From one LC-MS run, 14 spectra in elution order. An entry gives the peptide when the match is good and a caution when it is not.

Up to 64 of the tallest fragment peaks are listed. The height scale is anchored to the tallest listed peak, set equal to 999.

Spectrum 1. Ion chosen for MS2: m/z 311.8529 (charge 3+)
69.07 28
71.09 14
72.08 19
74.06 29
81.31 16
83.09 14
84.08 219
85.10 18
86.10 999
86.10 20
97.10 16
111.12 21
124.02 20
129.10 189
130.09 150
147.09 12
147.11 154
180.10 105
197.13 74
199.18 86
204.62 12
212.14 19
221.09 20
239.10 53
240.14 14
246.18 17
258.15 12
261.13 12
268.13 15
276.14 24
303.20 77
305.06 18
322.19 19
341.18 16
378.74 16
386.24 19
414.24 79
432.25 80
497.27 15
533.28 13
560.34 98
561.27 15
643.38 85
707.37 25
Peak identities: 72.08 -> V immonium; 74.06 -> y1(2+); 84.08 -> K-NH3 immonium; 86.10 -> L/I immonium; 129.10 -> y1-H2O; 130.09 -> y1-NH3; 147.11 -> y1; 199.18 -> a2; 240.14 -> KE-H2O internal; 246.18 -> y2; 258.15 -> KE internal; 261.13 -> IM[+15.9949] internal; 276.14 -> M[+15.9949]K internal; 303.20 -> y3; 414.24 -> y4-H2O; 432.25 -> y4; 560.34 -> y5; 643.38 -> y6-CH4SO; 707.37 -> y6
Candidate: LIM[+15.9949]KEGVK (confident)
Chemical formula: C41H76N10O12S
Bonds covered: 6 of 7
Neutral mass: 932.537 Da

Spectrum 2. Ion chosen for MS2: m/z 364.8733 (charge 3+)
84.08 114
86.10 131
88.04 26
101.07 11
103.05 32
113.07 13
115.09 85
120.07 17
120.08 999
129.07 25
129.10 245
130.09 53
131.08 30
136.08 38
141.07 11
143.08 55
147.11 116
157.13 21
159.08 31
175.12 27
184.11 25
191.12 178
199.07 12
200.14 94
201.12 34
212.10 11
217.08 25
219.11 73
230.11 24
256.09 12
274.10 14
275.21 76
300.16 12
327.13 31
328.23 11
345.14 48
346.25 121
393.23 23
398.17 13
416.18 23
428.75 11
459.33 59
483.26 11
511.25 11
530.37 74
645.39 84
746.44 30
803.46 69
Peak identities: 84.08 -> K-NH3 immonium; 86.10 -> L/I immonium; 88.04 -> D immonium; 101.07 -> AG-CO internal; 115.09 -> AA-CO internal; 120.08 -> F immonium; 129.07 -> AG internal; 129.10 -> y1-H2O; 130.09 -> y1-NH3; 131.08 -> GT-CO internal; 141.07 -> GT-H2O internal; 143.08 -> AA internal; 147.11 -> y1; 159.08 -> GT internal; 191.12 -> a2; 199.07 -> TD-H2O internal; 200.14 -> AK internal; 212.10 -> AGT-H2O internal; 217.08 -> TD internal; 219.11 -> b2; 230.11 -> AGT internal; 256.09 -> GTD-H2O internal; 274.10 -> GTD internal; 275.21 -> y2; 300.16 -> DAI internal; 328.23 -> y3-H2O; 345.14 -> AGTD internal; 346.25 -> y3; 393.23 -> y8-H2O(2+); 428.75 -> y9-H2O(2+); 459.33 -> y4; 530.37 -> y5; 645.39 -> y6; 746.44 -> y7; 803.46 -> y8
Candidate: FAAGTDAIAKK (confident)
Chemical formula: C49H81N13O15
Bonds covered: 9 of 10
Neutral mass: 1091.598 Da

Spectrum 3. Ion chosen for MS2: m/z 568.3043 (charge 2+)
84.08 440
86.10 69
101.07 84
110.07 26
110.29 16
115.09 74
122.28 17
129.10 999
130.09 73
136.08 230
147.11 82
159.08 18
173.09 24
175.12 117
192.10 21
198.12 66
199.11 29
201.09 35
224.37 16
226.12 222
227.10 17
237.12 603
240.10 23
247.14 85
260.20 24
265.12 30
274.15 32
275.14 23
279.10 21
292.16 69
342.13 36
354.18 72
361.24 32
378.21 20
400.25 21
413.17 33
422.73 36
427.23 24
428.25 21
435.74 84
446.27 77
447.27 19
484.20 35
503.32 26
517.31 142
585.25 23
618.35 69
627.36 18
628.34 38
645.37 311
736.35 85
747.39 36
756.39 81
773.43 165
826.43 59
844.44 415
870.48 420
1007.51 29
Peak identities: 84.08 -> K-NH3 immonium; 86.10 -> L/I immonium; 129.10 -> y1-H2O; 130.09 -> y1-NH3; 136.08 -> Y immonium; 147.11 -> y1; 260.20 -> y2; 274.15 -> b2-H2O; 275.14 -> b2-NH3; 292.16 -> b2; 342.13 -> PED internal; 361.24 -> y3; 413.17 -> PEDA internal; 422.73 -> y8(2+); 484.20 -> PEDAA internal; 503.32 -> y5; 585.25 -> PEDAAT internal; 618.35 -> y6; 747.39 -> y7; 826.43 -> y8-H2O; 844.44 -> y8; 1007.51 -> y9
Candidate: KYPEDAATLK (confident)
Chemical formula: C51H82N12O17
Bonds covered: 8 of 9
Neutral mass: 1134.594 Da

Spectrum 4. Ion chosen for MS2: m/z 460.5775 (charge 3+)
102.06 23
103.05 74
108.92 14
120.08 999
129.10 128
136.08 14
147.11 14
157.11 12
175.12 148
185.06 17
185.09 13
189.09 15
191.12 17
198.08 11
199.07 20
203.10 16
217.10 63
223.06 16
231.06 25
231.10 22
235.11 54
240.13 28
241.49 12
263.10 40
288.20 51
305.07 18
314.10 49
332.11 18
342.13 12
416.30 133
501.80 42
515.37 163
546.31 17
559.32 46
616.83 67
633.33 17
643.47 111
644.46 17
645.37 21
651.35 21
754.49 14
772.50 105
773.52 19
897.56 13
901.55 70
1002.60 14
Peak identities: 102.06 -> E immonium; 120.08 -> F immonium; 157.11 -> y1-H2O; 175.12 -> y1; 203.10 -> TE-CO internal; 231.06 -> DD internal; 231.10 -> TE internal; 235.11 -> a2; 263.10 -> b2; 288.20 -> y2; 314.10 -> DDT-H2O internal; 332.11 -> DDT internal; 416.30 -> y3; 501.80 -> y8(2+); 515.37 -> y4; 559.32 -> y9(2+); 616.83 -> y10(2+); 643.47 -> y5; 754.49 -> y6-H2O; 772.50 -> y6; 901.55 -> y7; 1002.60 -> y8
Candidate: FDDTEEKVKLR (confident)
Chemical formula: C60H98N16O21
Bonds covered: 10 of 10
Neutral mass: 1378.711 Da

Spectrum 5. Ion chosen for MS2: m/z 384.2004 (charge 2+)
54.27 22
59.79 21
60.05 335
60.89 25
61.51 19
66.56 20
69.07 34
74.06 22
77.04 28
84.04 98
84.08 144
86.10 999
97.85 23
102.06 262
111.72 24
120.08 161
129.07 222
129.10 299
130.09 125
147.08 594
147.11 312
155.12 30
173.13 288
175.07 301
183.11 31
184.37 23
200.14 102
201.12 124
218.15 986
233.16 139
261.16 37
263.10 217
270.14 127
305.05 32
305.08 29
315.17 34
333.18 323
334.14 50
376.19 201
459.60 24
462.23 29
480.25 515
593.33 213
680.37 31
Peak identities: 60.05 -> a1; 84.08 -> K-NH3 immonium; 86.10 -> L/I immonium; 120.08 -> F immonium; 129.10 -> y1-H2O; 130.09 -> y1-NH3; 147.08 -> a2; 147.11 -> y1; 175.07 -> b2; 200.14 -> y2-H2O; 201.12 -> y2-NH3; 218.15 -> y2; 233.16 -> IF-CO internal; 261.16 -> IF internal; 263.10 -> FD internal; 270.14 -> b3-H2O; 315.17 -> y3-H2O; 333.18 -> y3; 334.14 -> FDA internal; 376.19 -> IFD internal; 462.23 -> y4-H2O; 480.25 -> y4; 593.33 -> y5
Candidate: SSIFDAK (probable)
Chemical formula: C34H54N8O12
Bonds covered: 5 of 6
Neutral mass: 766.386 Da

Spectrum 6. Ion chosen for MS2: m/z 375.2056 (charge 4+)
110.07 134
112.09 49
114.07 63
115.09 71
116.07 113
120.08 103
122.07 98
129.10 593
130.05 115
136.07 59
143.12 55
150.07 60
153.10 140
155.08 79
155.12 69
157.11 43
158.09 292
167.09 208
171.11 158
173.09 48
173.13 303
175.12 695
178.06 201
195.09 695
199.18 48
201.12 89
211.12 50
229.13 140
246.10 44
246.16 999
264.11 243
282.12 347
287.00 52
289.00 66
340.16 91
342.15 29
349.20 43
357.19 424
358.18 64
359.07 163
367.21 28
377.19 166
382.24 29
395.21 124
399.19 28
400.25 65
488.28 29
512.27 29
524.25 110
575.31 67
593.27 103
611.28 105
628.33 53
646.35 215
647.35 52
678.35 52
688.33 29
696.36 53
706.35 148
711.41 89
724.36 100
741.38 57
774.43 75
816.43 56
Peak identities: 110.07 -> H immonium; 112.09 -> R-NH3 immonium; 157.11 -> y1-H2O; 158.09 -> y1-NH3; 167.09 -> a2; 173.13 -> SL-CO internal; 175.12 -> y1; 195.09 -> b2; 201.12 -> SL internal; 229.13 -> y2-NH3; 246.16 -> y2; 264.11 -> b3-H2O; 282.12 -> b3; 357.19 -> y3-H2O; 377.19 -> b4-H2O; 395.21 -> b4; 488.28 -> y4; 524.25 -> b5; 575.31 -> y5; 593.27 -> b6-H2O; 611.28 -> b6; 628.33 -> y6-H2O; 646.35 -> y6; 706.35 -> b7-H2O; 724.36 -> b7
Candidate: GHSLESIKASIEAR (confident)
Chemical formula: C63H108N20O22
Bonds covered: 11 of 13
Neutral mass: 1496.793 Da

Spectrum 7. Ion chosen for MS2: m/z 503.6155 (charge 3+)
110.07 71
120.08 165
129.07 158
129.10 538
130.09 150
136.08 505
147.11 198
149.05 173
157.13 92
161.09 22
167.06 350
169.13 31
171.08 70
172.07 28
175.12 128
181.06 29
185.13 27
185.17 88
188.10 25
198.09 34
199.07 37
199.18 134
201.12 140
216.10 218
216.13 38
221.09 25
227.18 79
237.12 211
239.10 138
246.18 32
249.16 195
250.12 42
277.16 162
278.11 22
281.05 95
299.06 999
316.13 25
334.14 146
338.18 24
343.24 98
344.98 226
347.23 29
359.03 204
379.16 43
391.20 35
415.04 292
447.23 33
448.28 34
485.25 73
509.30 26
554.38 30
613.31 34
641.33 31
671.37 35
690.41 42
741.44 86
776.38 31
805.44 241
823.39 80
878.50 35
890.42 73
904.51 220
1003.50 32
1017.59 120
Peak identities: 129.10 -> y1-H2O; 130.09 -> y1-NH3; 136.08 -> Y immonium; 147.11 -> y1; 188.10 -> a2; 198.09 -> b2-H2O; 199.07 -> b2-NH3; 216.10 -> b2; 246.18 -> y2; 347.23 -> y3; 379.16 -> b3; 391.20 -> NYL internal; 448.28 -> y4; 509.30 -> y9(2+); 690.41 -> y6; 805.44 -> y7; 904.51 -> y8; 1017.59 -> y9
Candidate: TNYLIVDNKTTVK (confident)
Chemical formula: C67H113N17O22
Bonds covered: 10 of 12
Neutral mass: 1507.825 Da

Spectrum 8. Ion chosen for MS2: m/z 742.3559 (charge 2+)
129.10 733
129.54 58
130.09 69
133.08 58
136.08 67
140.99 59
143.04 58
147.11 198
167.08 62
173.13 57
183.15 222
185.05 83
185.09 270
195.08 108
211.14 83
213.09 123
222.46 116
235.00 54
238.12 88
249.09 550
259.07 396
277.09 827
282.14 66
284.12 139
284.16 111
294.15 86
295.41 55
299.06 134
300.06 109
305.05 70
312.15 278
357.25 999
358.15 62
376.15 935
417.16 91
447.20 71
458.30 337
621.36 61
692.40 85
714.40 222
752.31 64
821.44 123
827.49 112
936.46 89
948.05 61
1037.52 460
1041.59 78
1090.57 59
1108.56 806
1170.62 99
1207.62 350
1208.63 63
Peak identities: 129.10 -> y1-H2O; 130.09 -> y1-NH3; 147.11 -> y1; 183.15 -> PI-CO internal; 211.14 -> PI internal; 213.09 -> b2-CH4SO; 249.09 -> a2; 259.07 -> b2-H2O; 277.09 -> b2; 312.15 -> b3-CH4SO; 357.25 -> y3; 358.15 -> b3-H2O; 376.15 -> b3; 417.16 -> ATDE internal; 447.20 -> b4; 458.30 -> y4; 692.40 -> y6; 821.44 -> y7; 936.46 -> y8; 1037.52 -> y9; 1108.56 -> y10; 1207.62 -> y11
Candidate: M[+15.9949]EVATDESFTPIK (confident)
Chemical formula: C64H102N14O24S
Bonds covered: 9 of 12
Neutral mass: 1482.697 Da

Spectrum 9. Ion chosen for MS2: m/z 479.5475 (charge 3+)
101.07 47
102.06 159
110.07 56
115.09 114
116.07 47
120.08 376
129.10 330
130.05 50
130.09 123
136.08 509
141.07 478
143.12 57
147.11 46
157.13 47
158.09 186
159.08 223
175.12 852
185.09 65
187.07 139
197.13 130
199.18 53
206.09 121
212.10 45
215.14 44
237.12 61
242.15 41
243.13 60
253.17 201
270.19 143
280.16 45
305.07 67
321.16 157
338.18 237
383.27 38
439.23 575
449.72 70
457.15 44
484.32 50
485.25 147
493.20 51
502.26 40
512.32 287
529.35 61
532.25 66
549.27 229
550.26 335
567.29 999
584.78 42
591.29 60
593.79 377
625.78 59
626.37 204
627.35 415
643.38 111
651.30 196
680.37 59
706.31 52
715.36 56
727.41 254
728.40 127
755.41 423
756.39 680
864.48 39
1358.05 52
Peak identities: 102.06 -> E immonium; 120.08 -> F immonium; 136.08 -> Y immonium; 158.09 -> y1-NH3; 159.08 -> a2; 175.12 -> y1; 187.07 -> b2; 321.16 -> y2-NH3; 338.18 -> y2; 485.25 -> y3; 593.79 -> y9-CH4SO(2+); 625.78 -> y9(2+); 715.36 -> y5-CH4SO
Candidate: ADGEREFM[+15.9949]FYR (probable)
Chemical formula: C63H89N17O20S
Bonds covered: 4 of 10
Neutral mass: 1435.621 Da

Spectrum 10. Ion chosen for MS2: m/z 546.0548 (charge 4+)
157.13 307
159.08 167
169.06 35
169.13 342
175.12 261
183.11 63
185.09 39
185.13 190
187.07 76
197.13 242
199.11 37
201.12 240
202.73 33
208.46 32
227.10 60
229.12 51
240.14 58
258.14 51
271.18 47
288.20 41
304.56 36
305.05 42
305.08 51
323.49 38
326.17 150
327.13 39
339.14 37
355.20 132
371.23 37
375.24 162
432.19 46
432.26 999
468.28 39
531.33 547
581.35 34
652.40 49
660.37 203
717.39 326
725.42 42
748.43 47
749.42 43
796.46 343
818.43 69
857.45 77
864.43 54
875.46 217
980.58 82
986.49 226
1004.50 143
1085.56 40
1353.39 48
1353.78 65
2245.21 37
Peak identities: none
Candidate: none found
Neutral mass: 2180.190 Da

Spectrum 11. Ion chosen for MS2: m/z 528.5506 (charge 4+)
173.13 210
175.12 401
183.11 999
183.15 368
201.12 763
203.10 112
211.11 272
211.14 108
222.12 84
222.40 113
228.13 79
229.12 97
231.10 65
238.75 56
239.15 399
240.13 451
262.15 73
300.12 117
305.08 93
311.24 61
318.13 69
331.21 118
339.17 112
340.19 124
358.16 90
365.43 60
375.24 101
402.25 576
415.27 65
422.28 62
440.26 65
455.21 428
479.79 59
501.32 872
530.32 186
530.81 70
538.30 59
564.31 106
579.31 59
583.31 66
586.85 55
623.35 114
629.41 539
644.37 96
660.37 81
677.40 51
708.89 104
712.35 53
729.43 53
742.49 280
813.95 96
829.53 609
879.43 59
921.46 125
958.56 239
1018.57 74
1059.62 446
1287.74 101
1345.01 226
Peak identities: 175.12 -> y1; 201.12 -> a2; 211.11 -> b2-H2O; 228.13 -> AGV internal; 229.12 -> b2; 331.21 -> y3; 339.17 -> b3-H2O; 340.19 -> PLE internal; 358.16 -> LED internal; 402.25 -> y4; 422.28 -> y8(2+); 455.21 -> PLED internal; 479.79 -> y9(2+); 530.32 -> y10(2+); 564.31 -> b5-H2O; 586.85 -> y11(2+); 644.37 -> y12(2+); 677.40 -> b6-H2O; 708.89 -> y13(2+); 813.95 -> y15(2+); 921.46 -> b8-H2O; 958.56 -> y9; 1059.62 -> y10; 1287.74 -> y12
Candidate: EVQKPLEDITDSLKIAGVR (confident)
Chemical formula: C92H159N25O31
Bonds covered: 11 of 18
Neutral mass: 2110.173 Da

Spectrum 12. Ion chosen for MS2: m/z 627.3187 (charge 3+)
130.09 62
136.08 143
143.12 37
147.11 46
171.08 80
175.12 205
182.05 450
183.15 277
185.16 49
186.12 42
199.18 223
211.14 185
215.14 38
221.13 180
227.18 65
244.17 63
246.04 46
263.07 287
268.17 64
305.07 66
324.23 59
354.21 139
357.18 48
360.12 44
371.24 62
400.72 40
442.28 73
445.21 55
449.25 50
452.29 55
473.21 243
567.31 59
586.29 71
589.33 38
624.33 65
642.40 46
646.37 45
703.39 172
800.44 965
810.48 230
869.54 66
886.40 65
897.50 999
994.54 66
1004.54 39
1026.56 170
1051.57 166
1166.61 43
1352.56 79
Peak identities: 175.12 -> y1; 183.15 -> PL-CO internal; 186.12 -> y3(2+); 199.18 -> LL-CO internal; 211.14 -> PL internal; 227.18 -> LL internal; 263.07 -> b2; 268.17 -> APV internal; 324.23 -> PLL internal; 354.21 -> y3-NH3; 357.18 -> LQD internal; 360.12 -> b3; 371.24 -> y3; 400.72 -> y8(2+); 442.28 -> y4; 449.25 -> y9(2+); 452.29 -> PLLQ internal; 473.21 -> b4; 567.31 -> PLLQD internal; 586.29 -> b5; 646.37 -> y6; 703.39 -> y7; 800.44 -> y8; 886.40 -> b8; 897.50 -> y9; 994.54 -> y10; 1051.57 -> y11; 1166.61 -> y12
Candidate: DM[+15.9949]PLLQDGPPPGGFAPVR (confident)
Chemical formula: C84H130N22O25S
Bonds covered: 14 of 17
Neutral mass: 1878.934 Da

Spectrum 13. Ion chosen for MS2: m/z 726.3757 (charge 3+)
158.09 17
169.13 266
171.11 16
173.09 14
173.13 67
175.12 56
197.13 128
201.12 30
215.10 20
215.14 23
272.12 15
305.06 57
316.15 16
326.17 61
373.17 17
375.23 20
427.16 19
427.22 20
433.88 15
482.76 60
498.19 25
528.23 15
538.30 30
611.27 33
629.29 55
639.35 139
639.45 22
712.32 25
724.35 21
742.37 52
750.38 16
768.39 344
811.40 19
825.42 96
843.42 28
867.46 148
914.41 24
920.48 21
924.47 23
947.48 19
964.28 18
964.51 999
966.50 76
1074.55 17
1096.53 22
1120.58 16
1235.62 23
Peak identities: 158.09 -> a3; 169.13 -> VP-CO internal; 173.13 -> TV-CO internal; 175.12 -> y1; 197.13 -> VP internal; 201.12 -> TV internal; 215.10 -> VD internal; 215.14 -> LT internal; 272.12 -> VDG internal; 373.17 -> GVES internal; 482.76 -> y8(2+); 611.27 -> b8-H2O; 629.29 -> b8; 724.35 -> b9-H2O; 742.37 -> b9; 750.38 -> y6-H2O; 768.39 -> y6; 825.42 -> b10-H2O; 843.42 -> b10; 867.46 -> y7; 924.47 -> b11-H2O; 947.48 -> y8-NH3; 964.51 -> y8; 1096.53 -> b13-H2O; 1120.58 -> y10; 1235.62 -> y11
Candidate: AGGVESGALTVDGVPVDTYLTR (probable)
Chemical formula: C94H153N25O34
Bonds covered: 9 of 21
Neutral mass: 2176.105 Da

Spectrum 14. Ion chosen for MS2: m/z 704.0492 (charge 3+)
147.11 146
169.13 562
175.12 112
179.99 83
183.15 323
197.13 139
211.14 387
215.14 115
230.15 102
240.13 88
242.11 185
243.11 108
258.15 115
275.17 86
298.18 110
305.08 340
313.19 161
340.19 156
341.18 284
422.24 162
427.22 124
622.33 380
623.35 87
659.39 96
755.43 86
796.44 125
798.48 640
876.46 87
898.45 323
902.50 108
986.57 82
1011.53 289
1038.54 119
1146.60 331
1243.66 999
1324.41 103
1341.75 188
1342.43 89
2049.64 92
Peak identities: none
Candidate: no peptide assigned
Neutral mass: 2109.126 Da

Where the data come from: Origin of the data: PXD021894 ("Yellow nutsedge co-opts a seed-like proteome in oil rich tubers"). Recorded for this sample: organism: Cyperus esculentus var. sativus. Digest: trypsin. Run on Q Exactive HF, fragmented with HCD.